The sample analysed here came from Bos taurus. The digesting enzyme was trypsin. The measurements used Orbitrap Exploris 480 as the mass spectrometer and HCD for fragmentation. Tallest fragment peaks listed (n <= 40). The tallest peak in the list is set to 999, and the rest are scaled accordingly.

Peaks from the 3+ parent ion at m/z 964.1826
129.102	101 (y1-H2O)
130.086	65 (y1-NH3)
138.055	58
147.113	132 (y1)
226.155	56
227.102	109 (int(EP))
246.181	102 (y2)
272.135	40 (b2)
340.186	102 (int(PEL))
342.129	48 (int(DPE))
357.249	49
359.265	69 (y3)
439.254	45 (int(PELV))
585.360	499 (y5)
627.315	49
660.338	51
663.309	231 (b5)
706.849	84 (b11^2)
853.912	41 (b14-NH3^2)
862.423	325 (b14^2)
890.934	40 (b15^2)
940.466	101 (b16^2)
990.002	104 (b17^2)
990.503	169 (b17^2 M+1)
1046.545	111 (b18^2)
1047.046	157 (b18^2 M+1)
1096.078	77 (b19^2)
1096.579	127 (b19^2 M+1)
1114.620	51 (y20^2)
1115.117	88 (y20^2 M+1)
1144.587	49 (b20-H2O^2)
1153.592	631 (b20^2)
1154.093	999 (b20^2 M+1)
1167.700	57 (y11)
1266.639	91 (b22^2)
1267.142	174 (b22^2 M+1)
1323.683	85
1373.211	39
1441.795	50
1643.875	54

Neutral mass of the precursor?
Take the m/z, subtract 1.00728, multiply what remains by 3, and you get 2889.526 Da.

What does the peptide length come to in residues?
The peptide is 25 residues long.

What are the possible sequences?
RDYIDHVERVEPVDGVVLVDPELVK
Assignment confidence: 99%

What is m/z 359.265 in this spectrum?
m/z 359.265 is due to y3, that is, the last 3 residues (LVK), charge 1+.

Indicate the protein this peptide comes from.
S-arrestin (SAG, P08168), residues 29 to 53.